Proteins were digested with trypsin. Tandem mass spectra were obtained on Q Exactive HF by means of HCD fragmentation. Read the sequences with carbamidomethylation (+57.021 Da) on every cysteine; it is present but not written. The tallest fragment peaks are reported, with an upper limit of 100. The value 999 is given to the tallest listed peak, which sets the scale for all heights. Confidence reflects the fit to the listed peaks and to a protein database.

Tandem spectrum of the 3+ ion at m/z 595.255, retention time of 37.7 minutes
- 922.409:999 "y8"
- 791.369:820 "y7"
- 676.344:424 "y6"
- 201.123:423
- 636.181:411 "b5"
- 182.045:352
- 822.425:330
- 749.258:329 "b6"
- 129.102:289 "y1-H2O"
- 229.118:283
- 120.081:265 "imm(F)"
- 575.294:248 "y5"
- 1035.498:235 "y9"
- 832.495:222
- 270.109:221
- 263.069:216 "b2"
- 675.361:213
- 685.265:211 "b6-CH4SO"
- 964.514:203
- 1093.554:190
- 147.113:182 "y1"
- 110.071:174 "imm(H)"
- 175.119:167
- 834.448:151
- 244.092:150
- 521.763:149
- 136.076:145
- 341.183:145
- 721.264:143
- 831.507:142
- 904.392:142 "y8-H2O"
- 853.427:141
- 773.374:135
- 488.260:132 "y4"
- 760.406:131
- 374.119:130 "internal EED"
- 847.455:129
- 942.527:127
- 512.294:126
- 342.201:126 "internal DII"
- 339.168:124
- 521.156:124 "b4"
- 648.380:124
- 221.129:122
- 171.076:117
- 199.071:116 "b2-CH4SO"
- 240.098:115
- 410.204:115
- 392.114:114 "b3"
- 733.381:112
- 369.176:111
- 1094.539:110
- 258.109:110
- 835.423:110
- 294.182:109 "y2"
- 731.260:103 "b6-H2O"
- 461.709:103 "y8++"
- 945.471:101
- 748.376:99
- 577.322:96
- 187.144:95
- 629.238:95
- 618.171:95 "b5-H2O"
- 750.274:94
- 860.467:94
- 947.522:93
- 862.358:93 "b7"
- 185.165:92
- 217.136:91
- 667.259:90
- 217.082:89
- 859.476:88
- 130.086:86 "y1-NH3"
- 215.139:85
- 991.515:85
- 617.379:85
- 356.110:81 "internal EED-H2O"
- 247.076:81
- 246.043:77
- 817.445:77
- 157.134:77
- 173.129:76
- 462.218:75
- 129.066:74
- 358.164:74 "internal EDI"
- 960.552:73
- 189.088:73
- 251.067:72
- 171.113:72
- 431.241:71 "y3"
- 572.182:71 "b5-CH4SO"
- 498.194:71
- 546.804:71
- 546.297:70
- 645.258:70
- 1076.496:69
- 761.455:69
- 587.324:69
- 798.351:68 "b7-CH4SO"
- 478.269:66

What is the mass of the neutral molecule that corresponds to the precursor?
Mass (neutral) 1782.743 Da, computed as (m/z − 1.00728) × 3.

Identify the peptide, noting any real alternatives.
DM(ox)EEDIIMDTSGHFK
Confidence: 99%
Another precursor seems to contribute: EQVALAVAM(ox)IK (2+), giving b2 258.109 | y4 478.269 | y6 648.380 | y7 761.455 | y8 832.495